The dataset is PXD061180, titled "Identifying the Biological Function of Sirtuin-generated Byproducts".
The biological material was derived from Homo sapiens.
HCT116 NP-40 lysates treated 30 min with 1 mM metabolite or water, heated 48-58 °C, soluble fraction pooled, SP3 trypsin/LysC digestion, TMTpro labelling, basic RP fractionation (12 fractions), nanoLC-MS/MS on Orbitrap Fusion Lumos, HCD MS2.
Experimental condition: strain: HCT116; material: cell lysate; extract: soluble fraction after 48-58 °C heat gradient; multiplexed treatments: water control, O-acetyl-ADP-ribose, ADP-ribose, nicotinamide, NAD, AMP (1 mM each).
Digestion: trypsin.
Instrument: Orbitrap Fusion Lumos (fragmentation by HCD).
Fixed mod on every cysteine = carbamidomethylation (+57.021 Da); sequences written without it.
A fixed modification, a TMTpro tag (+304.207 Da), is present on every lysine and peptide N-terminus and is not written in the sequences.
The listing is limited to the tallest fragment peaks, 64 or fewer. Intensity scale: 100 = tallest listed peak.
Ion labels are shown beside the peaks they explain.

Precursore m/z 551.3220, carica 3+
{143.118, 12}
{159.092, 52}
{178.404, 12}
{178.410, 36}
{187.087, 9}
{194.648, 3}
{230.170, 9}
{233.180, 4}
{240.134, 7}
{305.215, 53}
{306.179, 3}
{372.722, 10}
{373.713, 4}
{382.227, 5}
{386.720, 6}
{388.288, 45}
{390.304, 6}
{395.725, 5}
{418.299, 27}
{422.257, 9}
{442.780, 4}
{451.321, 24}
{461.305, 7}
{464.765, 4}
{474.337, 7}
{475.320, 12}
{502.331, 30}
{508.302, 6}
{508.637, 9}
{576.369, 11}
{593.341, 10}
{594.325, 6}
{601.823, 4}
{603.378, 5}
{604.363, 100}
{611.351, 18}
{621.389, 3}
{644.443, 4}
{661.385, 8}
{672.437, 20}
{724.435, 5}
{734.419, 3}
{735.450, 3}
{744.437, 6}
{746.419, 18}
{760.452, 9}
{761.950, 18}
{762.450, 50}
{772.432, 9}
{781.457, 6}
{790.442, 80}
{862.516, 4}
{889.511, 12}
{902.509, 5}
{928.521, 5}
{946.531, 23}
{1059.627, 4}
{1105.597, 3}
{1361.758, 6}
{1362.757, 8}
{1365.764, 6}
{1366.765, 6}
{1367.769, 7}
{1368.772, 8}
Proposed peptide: unassigned
Observed mass: 1650.944 Da